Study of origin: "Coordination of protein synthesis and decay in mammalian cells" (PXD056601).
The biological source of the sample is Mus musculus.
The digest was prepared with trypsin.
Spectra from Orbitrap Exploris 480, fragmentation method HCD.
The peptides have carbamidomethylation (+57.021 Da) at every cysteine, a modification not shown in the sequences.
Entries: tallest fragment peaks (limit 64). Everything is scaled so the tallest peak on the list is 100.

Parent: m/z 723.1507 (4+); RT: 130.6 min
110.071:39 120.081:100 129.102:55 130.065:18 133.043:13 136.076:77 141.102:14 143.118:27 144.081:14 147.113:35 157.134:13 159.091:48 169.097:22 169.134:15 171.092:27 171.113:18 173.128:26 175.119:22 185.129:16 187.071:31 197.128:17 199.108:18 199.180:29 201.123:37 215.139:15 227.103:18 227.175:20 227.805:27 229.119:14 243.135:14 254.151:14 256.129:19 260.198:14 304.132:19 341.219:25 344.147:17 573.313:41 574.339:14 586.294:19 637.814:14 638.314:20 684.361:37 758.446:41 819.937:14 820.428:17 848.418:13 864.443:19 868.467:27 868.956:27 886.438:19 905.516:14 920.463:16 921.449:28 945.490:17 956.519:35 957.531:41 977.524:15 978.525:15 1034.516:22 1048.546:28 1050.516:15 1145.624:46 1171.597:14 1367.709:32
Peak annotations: 175.119 = y1 +R, 921.449 = y8, 1034.516 = y9 +L, 1171.597 = y10 +H, 586.294 = y10^2+, 1367.709 = y12 +PV, 684.361 = y12^2+, 819.937 = y15^2+ +TGI, 868.467 = y16^2+ +P, 227.175 = b2 +LL, 199.180 = a2, 110.071 = imm(H)
Top candidate: LLEVVTAISDIPTGIPVHLELASMTNR (90%)
Modified residues: none
Molecular formula: C128H217N33O40S
Theoretical neutral mass: 2888.5681 Da
Share of listed intensity explained: 19%
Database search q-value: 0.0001
Source protein: ADP-dependent glucokinase (Adpgk, Q8VDL4)
Protein positions: 278-304
Order taken from the database: E3-I11, T13-I15, P16-V17, E20-N26